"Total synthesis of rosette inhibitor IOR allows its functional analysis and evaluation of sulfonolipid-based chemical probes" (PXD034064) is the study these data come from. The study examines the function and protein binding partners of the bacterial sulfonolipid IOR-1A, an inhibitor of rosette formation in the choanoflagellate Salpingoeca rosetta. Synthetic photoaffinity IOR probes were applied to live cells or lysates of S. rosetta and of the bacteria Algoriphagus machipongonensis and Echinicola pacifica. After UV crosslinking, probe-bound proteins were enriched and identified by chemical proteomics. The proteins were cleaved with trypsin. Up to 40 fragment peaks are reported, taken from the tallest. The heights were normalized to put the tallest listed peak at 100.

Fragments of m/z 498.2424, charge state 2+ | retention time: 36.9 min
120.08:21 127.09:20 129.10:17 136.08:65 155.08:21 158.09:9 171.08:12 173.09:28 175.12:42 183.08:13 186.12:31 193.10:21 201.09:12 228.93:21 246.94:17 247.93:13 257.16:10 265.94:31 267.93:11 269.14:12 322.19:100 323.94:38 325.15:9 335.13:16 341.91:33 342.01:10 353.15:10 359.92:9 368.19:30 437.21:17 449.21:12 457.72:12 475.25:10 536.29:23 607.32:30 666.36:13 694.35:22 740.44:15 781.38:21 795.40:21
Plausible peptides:
#1 EATSAVDFR [99%]
PTMs: none
Molecular formula: C42H66N12O16
Precursor error: -1.7 ppm
Backbone bonds with an ion: 7 of 8
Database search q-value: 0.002
From protein: AMP deaminase (PTSG_05863, F2UD04)
Location: 167-175
Neutral mass: 994.470 Da
Assignments:
120.08 → Imm-F
158.09 → y1-17
173.09 → a2
175.12 → y1
183.08 → b2-18
201.09 → b2
322.19 → y2
437.21 → y3
536.29 → y4
607.32 → y5
694.35 → y6
795.40 → y7